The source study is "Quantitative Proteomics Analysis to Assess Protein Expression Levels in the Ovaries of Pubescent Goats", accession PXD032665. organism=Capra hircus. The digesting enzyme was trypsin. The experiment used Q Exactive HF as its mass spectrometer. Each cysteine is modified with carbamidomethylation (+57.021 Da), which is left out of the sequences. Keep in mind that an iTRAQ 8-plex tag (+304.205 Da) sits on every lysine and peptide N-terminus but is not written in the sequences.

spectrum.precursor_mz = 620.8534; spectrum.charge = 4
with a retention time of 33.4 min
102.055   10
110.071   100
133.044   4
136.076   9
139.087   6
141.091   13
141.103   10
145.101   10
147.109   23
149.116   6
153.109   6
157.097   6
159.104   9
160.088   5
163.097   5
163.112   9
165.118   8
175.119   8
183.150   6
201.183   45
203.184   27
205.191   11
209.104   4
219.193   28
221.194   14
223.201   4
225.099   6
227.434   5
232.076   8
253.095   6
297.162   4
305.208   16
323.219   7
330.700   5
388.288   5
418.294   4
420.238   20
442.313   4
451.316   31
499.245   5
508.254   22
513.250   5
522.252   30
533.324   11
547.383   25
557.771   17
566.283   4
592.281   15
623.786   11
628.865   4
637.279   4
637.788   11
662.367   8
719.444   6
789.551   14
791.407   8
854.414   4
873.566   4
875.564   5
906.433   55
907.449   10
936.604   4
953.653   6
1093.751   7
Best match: DLEEDHACIPIKK (0.99)
Chemical formula: C88[13C]21H182N27[15N]3O32S | Calculated monoisotopic mass: 2479.3873 Da | Precursor error: -1.1 ppm | Matched intensity: 46% | Cleavages seen: 11 of 12 | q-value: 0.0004 | Residues whose order the peaks leave open: P10-I11
Assignments: imm(E) (102.055), imm(H) (110.071), imm(C(cam)) (133.044), internal HA (209.104), internal DH-CO (225.099), internal AC (232.076), internal DH (253.095), b1 (420.238), y2^2 (442.313), y1 (451.316), b6-H2O^2 (513.250), b6^2 (522.252), b2 (533.324), y4^2 (547.383), b7^2 (557.771), b8^2 (637.788), b3 (662.367), b4 (791.407), b5 (906.433), y4 (1093.751)